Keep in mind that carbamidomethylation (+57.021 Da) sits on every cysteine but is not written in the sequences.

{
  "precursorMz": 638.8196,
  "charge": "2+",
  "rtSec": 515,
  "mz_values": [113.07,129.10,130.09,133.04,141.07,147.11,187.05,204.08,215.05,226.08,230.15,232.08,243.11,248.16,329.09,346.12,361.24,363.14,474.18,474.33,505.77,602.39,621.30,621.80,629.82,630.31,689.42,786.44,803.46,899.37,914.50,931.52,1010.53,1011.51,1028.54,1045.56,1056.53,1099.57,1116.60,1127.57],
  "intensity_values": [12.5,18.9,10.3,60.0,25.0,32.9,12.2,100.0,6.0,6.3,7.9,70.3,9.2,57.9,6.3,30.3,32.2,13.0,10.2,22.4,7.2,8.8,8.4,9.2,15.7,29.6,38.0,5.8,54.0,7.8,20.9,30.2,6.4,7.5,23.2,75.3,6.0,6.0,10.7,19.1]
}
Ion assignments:
| m/z | ion |
|---|---|
| 147.11 | y(1) +K |
| 248.16 | y(2) +T |
| 361.24 | y(3) +L |
| 474.33 | y(4) +L |
| 602.39 | y(5) +Q |
| 689.42 | y(6) +S |
| 803.46 | y(7) +N |
| 931.52 | y(8) +Q |
| 1045.56 | y(9) +N |
| 1116.60 | y(10) +A |
| 232.08 | b(2) +CA |
| 346.12 | b(3) +N |
| 129.10 | y(1)-H2O |
| 130.09 | y(1)-NH3 |
| 230.15 | y(2)-H2O |
| 786.44 | y(7)-NH3 |
| 914.50 | y(8)-NH3 |
| 1028.54 | y(9)-NH3 |
| 1099.57 | y(10)-NH3 |
| 329.09 | b(3)-NH3 |
| 899.37 | b(8)-NH3 |
| 133.04 | a(1) |
| 204.08 | a(2) |
| 629.82 | parent-H2O²⁺ |
| 630.31 | parent-NH3²⁺ |
| 243.11 | NQ internal |
Putative IDs:
* CANQNSQLLTK	0.99
Chemical formula: C51H89N17O19S; Monoisotopic mass: 1275.6241 Da; Intensity explained: 84%; Bonds covered: 10 of 10; Measured neutral mass: 1275.625 Da; Stretches of unproven order: none

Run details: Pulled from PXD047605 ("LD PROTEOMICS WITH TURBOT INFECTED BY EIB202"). Derived from Scophthalmus maximus. Sample conditions: material: liver lipid droplets; time: 48 hours post-injection; treatment: PBS injection (control). Cleavage enzyme: trypsin. The mass spectrometer used was Q Exactive HF, with HCD as the fragmentation method.